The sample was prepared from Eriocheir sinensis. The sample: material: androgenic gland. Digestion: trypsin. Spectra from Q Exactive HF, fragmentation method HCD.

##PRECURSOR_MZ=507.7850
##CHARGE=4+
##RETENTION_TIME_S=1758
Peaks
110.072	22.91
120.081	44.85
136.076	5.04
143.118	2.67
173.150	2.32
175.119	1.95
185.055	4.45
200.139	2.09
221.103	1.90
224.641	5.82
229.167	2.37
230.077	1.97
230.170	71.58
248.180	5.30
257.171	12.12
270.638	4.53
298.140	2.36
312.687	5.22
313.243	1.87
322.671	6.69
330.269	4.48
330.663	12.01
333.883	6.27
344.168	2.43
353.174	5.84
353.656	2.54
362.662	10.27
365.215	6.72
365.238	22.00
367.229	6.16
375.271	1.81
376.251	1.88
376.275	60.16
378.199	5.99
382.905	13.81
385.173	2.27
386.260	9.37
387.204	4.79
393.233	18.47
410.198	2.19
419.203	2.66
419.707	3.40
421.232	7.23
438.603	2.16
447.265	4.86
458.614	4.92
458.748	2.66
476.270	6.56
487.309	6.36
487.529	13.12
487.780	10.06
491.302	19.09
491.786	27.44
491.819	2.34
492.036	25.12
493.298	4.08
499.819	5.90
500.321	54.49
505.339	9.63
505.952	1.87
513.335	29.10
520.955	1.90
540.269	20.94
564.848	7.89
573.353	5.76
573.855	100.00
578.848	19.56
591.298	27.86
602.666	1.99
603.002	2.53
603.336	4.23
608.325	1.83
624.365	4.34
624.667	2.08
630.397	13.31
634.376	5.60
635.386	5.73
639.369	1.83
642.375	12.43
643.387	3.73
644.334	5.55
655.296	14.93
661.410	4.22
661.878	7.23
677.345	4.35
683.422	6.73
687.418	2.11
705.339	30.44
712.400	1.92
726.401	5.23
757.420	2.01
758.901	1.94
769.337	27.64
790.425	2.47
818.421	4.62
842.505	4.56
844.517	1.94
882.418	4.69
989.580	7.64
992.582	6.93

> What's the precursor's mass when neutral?
Applying (m/z − 1.00728) × 4 yields 2027.111 Da.

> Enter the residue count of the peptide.
The peptide has 10 residues.

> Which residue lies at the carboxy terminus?
That is lysine (K).

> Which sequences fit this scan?
(tmt)-YM(ox)DNIFK(tmt)EHK(tmt) 99%

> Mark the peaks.
110.072 = imm H | 120.081 = imm F | 136.076 = imm Y | 230.077 = internal DN | 230.170 = tag ion | 257.171 = y2^2 | 312.687 = y3-18^2 | 333.883 = y4^3 | 365.238 = a1 | 376.275 = y1 | 382.905 = y5^3 | 393.233 = b1 | 458.614 = y7^3 | 476.270 = b2-64 | 487.309 = internal K(tmt)E | 491.786 = p-64^4 | 492.036 = p-64^4+i | 500.321 = y4^2 | 513.335 = y2 | 540.269 = b2 | 564.848 = y5-18^2 | 573.855 = y5^2 | 591.298 = b3-64 | 624.365 = y3-18 | 630.397 = y6^2 | 634.376 = internal FK(tmt)E | 642.375 = y3 | 655.296 = b3 | 687.418 = y7^2 | 705.339 = b4-64 | 769.337 = b4 | 818.421 = b9-17^2 | 882.418 = b5